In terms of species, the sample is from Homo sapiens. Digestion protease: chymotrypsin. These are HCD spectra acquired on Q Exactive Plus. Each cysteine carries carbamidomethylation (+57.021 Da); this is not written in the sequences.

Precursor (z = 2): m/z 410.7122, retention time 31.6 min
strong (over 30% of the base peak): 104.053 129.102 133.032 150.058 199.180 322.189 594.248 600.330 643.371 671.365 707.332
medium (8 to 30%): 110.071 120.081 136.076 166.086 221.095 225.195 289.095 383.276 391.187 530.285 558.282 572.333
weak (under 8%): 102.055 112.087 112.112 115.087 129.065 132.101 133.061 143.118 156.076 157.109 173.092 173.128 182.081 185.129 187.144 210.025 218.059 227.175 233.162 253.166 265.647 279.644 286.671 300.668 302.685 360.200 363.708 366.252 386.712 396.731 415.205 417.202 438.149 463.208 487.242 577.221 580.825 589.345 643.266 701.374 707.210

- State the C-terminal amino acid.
  M, that is, methionine.

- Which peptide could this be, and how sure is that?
  LLRCGAM (confidence 0.99)

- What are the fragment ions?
  150.058 [y1], 671.365 [b6], 594.248 [y5], 707.332 [y6], 643.371 [a6], 104.053 [imm(M)], 199.180 [a2], 600.330 [b5], 383.276 [b3], 572.333 [a5], 221.095 [y2], 289.095 [int CGA], 300.668 [b5++], 487.242 [int LRCG], 577.221 [y5-NH3], 227.175 [b2], 218.059 [int CG], 112.087 [imm(R-NH3)], 366.252 [b3-NH3], 129.065 [int GA], 438.149 [y4]

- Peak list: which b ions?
  b2, b3, b5 and b6.